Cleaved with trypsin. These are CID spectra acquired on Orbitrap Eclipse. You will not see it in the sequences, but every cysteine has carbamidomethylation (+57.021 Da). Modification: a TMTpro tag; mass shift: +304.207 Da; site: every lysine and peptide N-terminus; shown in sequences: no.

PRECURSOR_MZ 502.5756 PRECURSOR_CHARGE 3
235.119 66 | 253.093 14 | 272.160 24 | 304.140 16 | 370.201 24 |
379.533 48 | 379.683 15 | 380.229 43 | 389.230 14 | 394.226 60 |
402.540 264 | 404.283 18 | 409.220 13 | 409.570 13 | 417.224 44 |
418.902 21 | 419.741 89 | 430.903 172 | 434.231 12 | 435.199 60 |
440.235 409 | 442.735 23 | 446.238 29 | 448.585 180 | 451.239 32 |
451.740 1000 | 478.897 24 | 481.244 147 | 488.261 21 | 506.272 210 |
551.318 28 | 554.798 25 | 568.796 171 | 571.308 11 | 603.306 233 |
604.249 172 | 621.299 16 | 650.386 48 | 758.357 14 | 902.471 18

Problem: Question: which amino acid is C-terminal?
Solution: A, that is, alanine.

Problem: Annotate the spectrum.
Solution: y5 = 604.249, b1 +V = 404.283, b2 +M[Oxidation] = 551.318, b3 +V = 650.386, b4++ +H = 394.226, b5 +D = 902.471, b5++ = 451.740, b7++ +PH = 568.796, y3-H3PO4 = 272.160, y4-H3PO4 = 409.220, y5-H3PO4 = 506.272, y6-H3PO4 = 621.299, y7-H3PO4 = 758.357, y7-H3PO4++ = 379.683, b5-H2O++ = 442.735, b8-H3PO4++ = 603.306, prec-CH4SO+++ = 481.244, PH internal = 235.119, HD internal = 253.093

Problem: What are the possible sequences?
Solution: VM[Oxidation]VHDPHS[Phospho]LA (0.99)